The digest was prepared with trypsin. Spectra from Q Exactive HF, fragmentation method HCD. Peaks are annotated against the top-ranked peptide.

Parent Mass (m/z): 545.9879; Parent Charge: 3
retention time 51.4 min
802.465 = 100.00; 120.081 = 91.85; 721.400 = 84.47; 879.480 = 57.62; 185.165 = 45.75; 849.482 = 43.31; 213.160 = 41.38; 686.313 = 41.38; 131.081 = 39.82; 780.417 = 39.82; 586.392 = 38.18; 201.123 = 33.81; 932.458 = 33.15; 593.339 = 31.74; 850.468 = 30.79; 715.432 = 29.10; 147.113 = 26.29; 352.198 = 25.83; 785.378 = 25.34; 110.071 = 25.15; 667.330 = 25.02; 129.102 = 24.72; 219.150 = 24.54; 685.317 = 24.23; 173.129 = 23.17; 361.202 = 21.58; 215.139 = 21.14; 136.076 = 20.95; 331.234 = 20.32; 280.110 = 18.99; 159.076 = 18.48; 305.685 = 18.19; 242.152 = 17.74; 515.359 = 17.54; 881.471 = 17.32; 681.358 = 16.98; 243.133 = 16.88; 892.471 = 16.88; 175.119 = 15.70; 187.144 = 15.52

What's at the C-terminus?
K (lysine).

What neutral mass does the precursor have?
The m/z less the proton mass (1.00728), all multiplied by 3, is 1634.942 Da.

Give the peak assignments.
110.071 -> immonium H, 129.102 -> y1-H2O+, 147.113 -> y1+, 187.144 -> a2+, 215.139 -> b2+, 331.234 -> y3+, 352.198 -> b3+, 361.202 -> b6++, 515.359 -> y5+, 586.392 -> y6+, 593.339 -> b5+, 715.432 -> y7+, 721.400 -> b6+, 802.465 -> y8+

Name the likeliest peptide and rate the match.
TLHLQQISEAALALK (near certain)